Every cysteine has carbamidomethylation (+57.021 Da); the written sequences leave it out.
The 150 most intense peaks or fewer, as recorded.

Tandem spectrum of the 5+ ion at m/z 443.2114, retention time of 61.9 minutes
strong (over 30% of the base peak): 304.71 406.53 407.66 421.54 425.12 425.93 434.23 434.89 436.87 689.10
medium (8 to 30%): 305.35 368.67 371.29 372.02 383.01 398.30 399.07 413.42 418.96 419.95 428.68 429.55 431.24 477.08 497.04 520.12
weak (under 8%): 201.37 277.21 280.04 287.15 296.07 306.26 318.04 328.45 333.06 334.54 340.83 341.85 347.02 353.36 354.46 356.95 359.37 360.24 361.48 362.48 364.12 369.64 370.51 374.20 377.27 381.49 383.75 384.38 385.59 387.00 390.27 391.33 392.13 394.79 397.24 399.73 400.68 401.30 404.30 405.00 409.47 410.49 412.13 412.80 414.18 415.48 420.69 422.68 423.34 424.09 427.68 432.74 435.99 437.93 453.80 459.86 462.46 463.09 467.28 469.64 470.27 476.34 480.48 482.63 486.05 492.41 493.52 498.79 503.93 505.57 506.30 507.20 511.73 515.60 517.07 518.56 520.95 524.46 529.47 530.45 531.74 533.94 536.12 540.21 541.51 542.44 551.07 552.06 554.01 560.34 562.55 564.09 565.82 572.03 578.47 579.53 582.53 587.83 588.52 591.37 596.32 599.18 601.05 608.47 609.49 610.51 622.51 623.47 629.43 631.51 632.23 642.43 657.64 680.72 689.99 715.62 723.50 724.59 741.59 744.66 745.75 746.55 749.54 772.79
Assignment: TQIHSHFCYSDLDPNHIK (prob. 99%)
Modifications: only the fixed ones
Precursor error: +1.8 ppm
Cleavages seen: 6 of 17
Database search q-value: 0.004
Annotation: 397.24: y3, 608.47: y5, 304.71: y5++, 723.50: y6, 418.96: y7++, 520.12: y9++, 421.54: b10+++, 689.10: b11++, 724.59: y6 isotope

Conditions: Sample from Saccharomyces cerevisiae. Recorded for this sample: material: mother cells; treatment: alpha-factor synchronization; time: one cell cycle after G1 release; fraction: fraction 14. The enzyme used for digestion was trypsin. MS used: LTQ Orbitrap. Fragments were measured at unit resolution, so match them within 0.5 m/z.